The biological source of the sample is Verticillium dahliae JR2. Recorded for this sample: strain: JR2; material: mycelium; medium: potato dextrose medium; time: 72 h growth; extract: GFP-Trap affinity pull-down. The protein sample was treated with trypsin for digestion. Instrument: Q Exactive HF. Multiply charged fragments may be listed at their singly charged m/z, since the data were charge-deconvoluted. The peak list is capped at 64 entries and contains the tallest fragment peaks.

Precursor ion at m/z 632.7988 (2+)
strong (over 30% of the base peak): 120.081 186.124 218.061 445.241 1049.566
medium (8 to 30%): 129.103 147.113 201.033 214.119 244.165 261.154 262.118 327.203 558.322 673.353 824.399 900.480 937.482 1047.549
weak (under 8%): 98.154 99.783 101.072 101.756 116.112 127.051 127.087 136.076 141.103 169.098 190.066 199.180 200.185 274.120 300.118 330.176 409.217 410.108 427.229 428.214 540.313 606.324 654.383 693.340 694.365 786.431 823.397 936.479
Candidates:
#1 GC[Carbamidomethyl]FNIDLPSNK	0.90
Elemental formula: C54H85N15O18S | Calculated mass: 1263.5918 Da | Order not fixed by the main ion series: G1-C2, P8-S9
Fragment assignments:
mz,ion
120.08,Imm-F
129.10,y1-H2O
147.11,y1
190.07,a2
218.06,b2
261.15,y2
262.12,FN internal
330.18,y3-H2O
427.23,y4-H2O
428.21,y4-NH3
445.24,y4
540.31,y5-H2O
558.32,y5
673.35,y6
786.43,y7
900.48,y8
1047.55,y9